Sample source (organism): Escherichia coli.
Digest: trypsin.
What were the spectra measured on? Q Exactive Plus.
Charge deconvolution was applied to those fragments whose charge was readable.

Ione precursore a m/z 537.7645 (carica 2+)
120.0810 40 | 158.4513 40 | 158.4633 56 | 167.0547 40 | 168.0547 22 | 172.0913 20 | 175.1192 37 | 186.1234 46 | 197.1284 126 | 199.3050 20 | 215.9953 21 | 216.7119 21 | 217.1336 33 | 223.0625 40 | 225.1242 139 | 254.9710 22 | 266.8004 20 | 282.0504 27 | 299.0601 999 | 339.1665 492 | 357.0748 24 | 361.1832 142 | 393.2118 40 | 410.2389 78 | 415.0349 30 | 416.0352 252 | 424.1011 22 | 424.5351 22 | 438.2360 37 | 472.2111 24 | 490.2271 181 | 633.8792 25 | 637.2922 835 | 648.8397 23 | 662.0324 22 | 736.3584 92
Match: [Gln->pyro-Glu]-QLNVFEGER, firm, 99%
Mods: cyclisation to pyroglutamate on the N-terminus | Formula: C47H71N13O16 | Error: +0.3 ppm | Matched intensity: 54% | Backbone bonds with an ion: 6 of 8 | Taxon: Escherichia coli | Observed mass: 1073.514 Da | Order not fixed by the main ion series: Q1-L2, G7-E8
Fragment matches:
mz,ion
120.0810,imm. F
175.1192,y1
197.1284,a2
225.1242,b2
339.1665,b3
361.1832,y3
410.2389,a4
438.2360,b4
472.2111,y4-H2O
490.2271,y4
637.2922,y5
736.3584,y6